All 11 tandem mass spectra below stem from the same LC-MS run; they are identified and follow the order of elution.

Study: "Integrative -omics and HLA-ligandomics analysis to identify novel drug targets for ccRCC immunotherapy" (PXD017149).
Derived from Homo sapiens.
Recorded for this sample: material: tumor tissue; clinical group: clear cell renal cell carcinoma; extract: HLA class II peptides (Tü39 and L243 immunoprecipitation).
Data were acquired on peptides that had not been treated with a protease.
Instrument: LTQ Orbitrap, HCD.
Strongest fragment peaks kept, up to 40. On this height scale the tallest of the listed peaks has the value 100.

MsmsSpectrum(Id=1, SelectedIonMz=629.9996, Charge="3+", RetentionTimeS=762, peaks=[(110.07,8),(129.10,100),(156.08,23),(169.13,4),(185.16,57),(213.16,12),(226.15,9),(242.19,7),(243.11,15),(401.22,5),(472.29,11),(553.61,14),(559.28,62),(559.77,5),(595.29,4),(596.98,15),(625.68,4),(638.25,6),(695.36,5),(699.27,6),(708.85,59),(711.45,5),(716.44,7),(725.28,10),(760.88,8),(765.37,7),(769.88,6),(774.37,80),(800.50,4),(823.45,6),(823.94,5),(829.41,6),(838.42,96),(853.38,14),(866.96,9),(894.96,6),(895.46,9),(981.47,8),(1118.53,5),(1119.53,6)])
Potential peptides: {"VIKMGVAAHKKSHEESH": 0.99}
Bond coverage: 12 of 16
Assignments:
* 156.08 = y1
* 243.11 = y2
* 638.25 = y5
* 725.28 = y6
* 853.38 = y7
* 981.47 = y8
* 1118.53 = y9
* 559.77 = y9(2+)
* 595.29 = y10(2+)
* 708.85 = y13(2+)
* 774.37 = y14(2+)
* 838.42 = y15(2+)
* 559.28 = y15(3+)
* 894.96 = y16(2+)
* 596.98 = y16(3+)
* 213.16 = b2
* 472.29 = b4
* 823.45 = b15(2+)
* 866.96 = b16(2+)
* 765.37 = y14-H2O(2+)
* 829.41 = y15-H2O(2+)
* 185.16 = a2
* 242.19 = int(IK)
* 110.07 = imm(H)
* 823.94 = b15(2+) 13C
* 895.46 = y16(2+) 13C
* 1119.53 = y9 13C

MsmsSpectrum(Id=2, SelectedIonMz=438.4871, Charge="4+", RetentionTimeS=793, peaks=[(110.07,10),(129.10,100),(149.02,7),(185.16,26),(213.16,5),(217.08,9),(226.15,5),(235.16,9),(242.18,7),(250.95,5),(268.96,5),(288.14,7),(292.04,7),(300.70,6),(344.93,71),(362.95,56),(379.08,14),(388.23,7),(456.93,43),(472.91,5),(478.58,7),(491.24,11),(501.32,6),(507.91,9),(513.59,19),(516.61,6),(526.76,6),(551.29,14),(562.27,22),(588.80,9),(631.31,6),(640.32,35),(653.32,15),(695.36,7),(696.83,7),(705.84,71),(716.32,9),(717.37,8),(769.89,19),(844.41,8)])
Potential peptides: {"VIKMGVAAHKKSHEES": 0.99}
Bond coverage: 9 of 15
Assignments:
* 716.32 = y6
* 844.41 = y7
* 491.24 = y8(2+)
* 526.76 = y9(2+)
* 562.27 = y10(2+)
* 640.32 = y12(2+)
* 705.84 = y13(2+)
* 769.89 = y14(2+)
* 513.59 = y14(3+)
* 551.29 = y15(3+)
* 213.16 = b2
* 217.08 = y2-H2O
* 631.31 = y12-H2O(2+)
* 696.83 = y13-H2O(2+)
* 185.16 = a2
* 288.14 = int(MGV)
* 110.07 = imm(H)

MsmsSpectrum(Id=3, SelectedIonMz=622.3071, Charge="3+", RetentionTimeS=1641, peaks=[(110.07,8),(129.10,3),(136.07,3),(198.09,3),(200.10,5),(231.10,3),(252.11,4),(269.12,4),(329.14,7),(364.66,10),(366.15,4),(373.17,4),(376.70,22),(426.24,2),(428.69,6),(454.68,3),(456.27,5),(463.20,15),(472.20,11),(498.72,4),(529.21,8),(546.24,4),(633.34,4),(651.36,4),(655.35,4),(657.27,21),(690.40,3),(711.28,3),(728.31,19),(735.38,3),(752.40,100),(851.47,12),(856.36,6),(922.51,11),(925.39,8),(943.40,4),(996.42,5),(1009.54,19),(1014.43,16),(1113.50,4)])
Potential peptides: {"HNNYQAQSAVPLRHET": 0.99}
Bond coverage: 10 of 15
Assignments:
* 655.35 = y5
* 752.40 = y6
* 376.70 = y6(2+)
* 851.47 = y7
* 426.24 = y7(2+)
* 922.51 = y8
* 1009.54 = y9
* 252.11 = b2
* 366.15 = b3
* 529.21 = b4
* 657.27 = b5
* 329.14 = b5(2+)
* 728.31 = b6
* 364.66 = b6(2+)
* 856.36 = b7
* 428.69 = b7(2+)
* 943.40 = b8
* 472.20 = b8(2+)
* 1014.43 = b9
* 1113.50 = b10
* 231.10 = y2-H2O
* 735.38 = y6-NH3
* 711.28 = b6-NH3
* 925.39 = b8-H2O
* 463.20 = b8-H2O(2+)
* 996.42 = b9-H2O
* 498.72 = b9-H2O(2+)
* 200.10 = int(QA)
* 633.34 = int(PLRHE)
* 110.07 = imm(H)
* 136.07 = imm(Y)

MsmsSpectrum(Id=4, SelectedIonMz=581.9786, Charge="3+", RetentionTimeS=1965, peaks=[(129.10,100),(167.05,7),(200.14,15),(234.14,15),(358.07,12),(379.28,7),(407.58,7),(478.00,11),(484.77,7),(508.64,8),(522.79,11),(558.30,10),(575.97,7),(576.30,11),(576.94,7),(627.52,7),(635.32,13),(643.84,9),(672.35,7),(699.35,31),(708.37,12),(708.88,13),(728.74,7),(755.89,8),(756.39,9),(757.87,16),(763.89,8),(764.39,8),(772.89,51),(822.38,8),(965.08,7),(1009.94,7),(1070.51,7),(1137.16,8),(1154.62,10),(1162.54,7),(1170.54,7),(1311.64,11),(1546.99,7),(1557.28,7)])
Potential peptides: {"AKEELERQAVDQIKS": 0.99}
Bond coverage: 8 of 14
Assignments:
* 234.14 = y2
* 522.79 = y9(2+)
* 708.37 = y12(2+)
* 772.89 = y13(2+)
* 558.30 = y14(3+)
* 200.14 = b2
* 1154.62 = b10
* 635.32 = b11(2+)
* 699.35 = b12(2+)
* 755.89 = b13(2+)
* 672.35 = y6-NH3
* 763.89 = y13-H2O(2+)
* 764.39 = y13-NH3(2+)
* 575.97 = precursor-H2O(3+)
* 576.30 = precursor-NH3(3+)
* 708.88 = y12(2+) 13C
* 756.39 = b13(2+) 13C

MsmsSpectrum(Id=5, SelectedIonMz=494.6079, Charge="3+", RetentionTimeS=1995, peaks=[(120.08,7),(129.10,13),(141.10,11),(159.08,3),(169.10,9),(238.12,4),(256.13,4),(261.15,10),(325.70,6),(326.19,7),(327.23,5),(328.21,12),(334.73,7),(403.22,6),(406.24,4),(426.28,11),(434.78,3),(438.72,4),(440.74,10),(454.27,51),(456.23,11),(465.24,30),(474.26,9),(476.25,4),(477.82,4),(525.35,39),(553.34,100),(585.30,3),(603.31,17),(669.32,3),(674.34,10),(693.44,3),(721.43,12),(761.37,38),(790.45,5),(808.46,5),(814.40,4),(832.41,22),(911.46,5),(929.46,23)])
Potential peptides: {"RPSLVPASAENVNK": 0.99}
Bond coverage: 8 of 13
Assignments:
* 261.15 = y2
* 474.26 = y4
* 603.31 = y5
* 674.34 = y6
* 761.37 = y7
* 832.41 = y8
* 929.46 = y9
* 465.24 = y9(2+)
* 454.27 = b4
* 553.34 = b5
* 325.70 = b6(2+)
* 721.43 = b7
* 808.46 = b8
* 129.10 = y1-H2O
* 585.30 = y5-H2O
* 814.40 = y8-H2O
* 911.46 = y9-H2O
* 456.23 = y9-H2O(2+)
* 790.45 = b8-H2O
* 426.28 = a4
* 525.35 = a5
* 693.44 = a7
* 141.10 = int(PA-CO)
* 159.08 = int(AS)
* 169.10 = int(PA)
* 238.12 = int(PAS-H2O)
* 256.13 = int(PAS)

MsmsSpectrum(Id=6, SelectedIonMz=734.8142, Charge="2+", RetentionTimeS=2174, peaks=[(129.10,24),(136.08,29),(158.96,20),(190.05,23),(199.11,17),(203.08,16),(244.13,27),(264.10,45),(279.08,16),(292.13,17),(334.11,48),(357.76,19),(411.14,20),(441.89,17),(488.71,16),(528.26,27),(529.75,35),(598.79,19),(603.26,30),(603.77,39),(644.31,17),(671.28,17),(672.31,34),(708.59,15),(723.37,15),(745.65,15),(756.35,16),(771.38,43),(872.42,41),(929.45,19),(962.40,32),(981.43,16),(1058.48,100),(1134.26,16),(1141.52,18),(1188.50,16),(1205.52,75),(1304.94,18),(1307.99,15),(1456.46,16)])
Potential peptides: {"SGVYQHVTGEM[Oxidation]MGG": 0.99}
Bond coverage: 7 of 13
Assignments:
* 264.10 = y3
* 411.14 = y4
* 244.13 = b3
* 672.31 = b6
* 771.38 = b7
* 872.42 = b8
* 929.45 = b9
* 1058.48 = b10
* 529.75 = b10(2+)
* 1205.52 = b11
* 603.26 = b11(2+)
* 1141.52 = b11-CH4SO
* 1188.50 = b11-NH3
* 644.31 = a6
* 279.08 = int(M[Oxidation]M)
* 292.13 = int(YQ)
* 334.11 = int(GEM[Oxidation])
* 528.26 = int(VYQH)
* 136.08 = imm(Y)
* 603.77 = b11(2+) 13C

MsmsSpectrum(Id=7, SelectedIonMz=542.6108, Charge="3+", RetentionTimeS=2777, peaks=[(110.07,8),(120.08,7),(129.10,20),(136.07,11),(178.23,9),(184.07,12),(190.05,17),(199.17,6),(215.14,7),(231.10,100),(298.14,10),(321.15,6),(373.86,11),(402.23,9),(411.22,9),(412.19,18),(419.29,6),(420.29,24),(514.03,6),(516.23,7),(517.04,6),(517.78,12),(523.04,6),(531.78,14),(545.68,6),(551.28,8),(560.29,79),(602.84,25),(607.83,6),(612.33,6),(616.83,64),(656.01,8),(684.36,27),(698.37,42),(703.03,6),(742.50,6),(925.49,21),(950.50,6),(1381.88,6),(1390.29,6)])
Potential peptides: {"HRYIANLGHGLYPD": 0.90}
Bond coverage: 5 of 13
Assignments:
* 231.10 = y2
* 925.49 = b8
* 531.78 = b9(2+)
* 560.29 = b10(2+)
* 616.83 = b11(2+)
* 698.37 = b12(2+)
* 551.28 = b10-H2O(2+)
* 607.83 = b11-H2O(2+)
* 110.07 = imm(H)
* 136.07 = imm(Y)

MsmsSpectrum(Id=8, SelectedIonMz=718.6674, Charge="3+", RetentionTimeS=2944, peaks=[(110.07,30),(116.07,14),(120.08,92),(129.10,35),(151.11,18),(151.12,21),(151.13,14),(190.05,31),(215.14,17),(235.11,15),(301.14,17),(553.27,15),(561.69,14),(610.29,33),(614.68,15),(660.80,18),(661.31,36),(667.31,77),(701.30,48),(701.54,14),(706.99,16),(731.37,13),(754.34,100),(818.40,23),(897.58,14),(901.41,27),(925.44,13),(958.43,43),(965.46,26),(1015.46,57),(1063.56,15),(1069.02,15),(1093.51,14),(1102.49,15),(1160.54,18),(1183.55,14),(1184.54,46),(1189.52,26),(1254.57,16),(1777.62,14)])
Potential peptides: {"SSSKGSLGGGFSSGGFSGGSFSRG": 0.90}
Bond coverage: 10 of 23
Assignments:
* 553.27 = y5
* 610.29 = y6
* 667.31 = y7
* 754.34 = y8
* 901.41 = y9
* 958.43 = y10
* 1015.46 = y11
* 1102.49 = y12
* 1189.52 = y13
* 818.40 = b10
* 965.46 = b11
* 235.11 = int(FS)
* 120.08 = imm(F)

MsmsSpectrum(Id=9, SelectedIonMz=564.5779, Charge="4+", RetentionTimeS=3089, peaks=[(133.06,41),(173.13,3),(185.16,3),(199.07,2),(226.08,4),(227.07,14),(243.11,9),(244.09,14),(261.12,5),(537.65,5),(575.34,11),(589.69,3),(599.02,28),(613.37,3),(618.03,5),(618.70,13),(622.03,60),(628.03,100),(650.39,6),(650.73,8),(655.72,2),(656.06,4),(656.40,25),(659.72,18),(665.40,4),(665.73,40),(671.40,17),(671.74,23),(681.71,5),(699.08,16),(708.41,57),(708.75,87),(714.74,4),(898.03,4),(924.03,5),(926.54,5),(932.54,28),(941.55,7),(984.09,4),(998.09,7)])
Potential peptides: {"IVGGRKARPRQFPFLASIQN": 0.90}
Bond coverage: 8 of 19
Assignments:
* 133.06 = y1
* 261.12 = y2
* 681.71 = y18(3+)
* 714.74 = y19(3+)
* 537.65 = b14(3+)
* 575.34 = b15(3+)
* 898.03 = b16(2+)
* 599.02 = b16(3+)
* 941.55 = b17(2+)
* 628.03 = b17(3+)
* 998.09 = b18(2+)
* 665.73 = b18(3+)
* 708.41 = b19(3+)
* 243.11 = y2-H2O
* 244.09 = y2-NH3
* 665.40 = b7-NH3
* 932.54 = b17-H2O(2+)
* 185.16 = a2
* 708.75 = b19(3+) 13C

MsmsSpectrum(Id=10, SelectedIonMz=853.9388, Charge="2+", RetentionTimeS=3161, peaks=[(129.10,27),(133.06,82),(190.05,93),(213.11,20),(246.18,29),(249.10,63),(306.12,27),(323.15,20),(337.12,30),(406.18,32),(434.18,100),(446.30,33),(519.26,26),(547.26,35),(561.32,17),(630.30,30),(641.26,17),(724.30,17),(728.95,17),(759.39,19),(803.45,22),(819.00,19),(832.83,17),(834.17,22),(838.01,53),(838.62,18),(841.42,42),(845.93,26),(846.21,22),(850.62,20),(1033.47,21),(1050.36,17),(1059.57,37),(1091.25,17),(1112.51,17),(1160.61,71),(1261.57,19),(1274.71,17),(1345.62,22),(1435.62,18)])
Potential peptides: {"[Gln->pyro-Glu]-QHGQITQQELDTVVK": 0.99}
Bond coverage: 10 of 14
Assignments:
* 246.18 = y2
* 446.30 = y4
* 561.32 = y5
* 803.45 = y7
* 1059.57 = y9
* 1160.61 = y10
* 249.10 = b2
* 306.12 = b3
* 434.18 = b4
* 547.26 = b5
* 1033.47 = b9
* 1261.57 = b11
* 129.10 = y1-H2O
* 630.30 = b6-H2O
* 406.18 = a4
* 519.26 = a5
* 323.15 = int(HGQ)

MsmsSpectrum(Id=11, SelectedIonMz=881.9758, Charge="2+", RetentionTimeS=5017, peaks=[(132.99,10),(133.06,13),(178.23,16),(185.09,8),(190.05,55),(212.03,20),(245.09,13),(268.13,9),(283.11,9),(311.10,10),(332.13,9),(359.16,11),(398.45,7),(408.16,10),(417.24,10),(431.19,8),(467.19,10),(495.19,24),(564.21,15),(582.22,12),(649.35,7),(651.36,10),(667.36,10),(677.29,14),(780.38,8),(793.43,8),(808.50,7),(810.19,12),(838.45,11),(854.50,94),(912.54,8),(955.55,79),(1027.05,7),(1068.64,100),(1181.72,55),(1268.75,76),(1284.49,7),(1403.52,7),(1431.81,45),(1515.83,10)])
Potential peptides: {"SPM[Oxidation]YSIITPNILRLE": 0.99}
Bond coverage: 9 of 14
Assignments:
* 417.24 = y3
* 854.50 = y7
* 955.55 = y8
* 1068.64 = y9
* 1181.72 = y10
* 1268.75 = y11
* 1431.81 = y12
* 838.45 = y14(2+)
* 185.09 = b2
* 332.13 = b3
* 495.19 = b4
* 582.22 = b5
* 268.13 = b3-CH4SO
* 431.19 = b4-CH4SO
* 564.21 = b5-H2O
* 677.29 = b6-H2O
* 467.19 = a4
* 245.09 = int(PM[Oxidation])
* 283.11 = int(M[Oxidation]Y-CO)
* 311.10 = int(M[Oxidation]Y)
* 408.16 = int(PM[Oxidation]Y)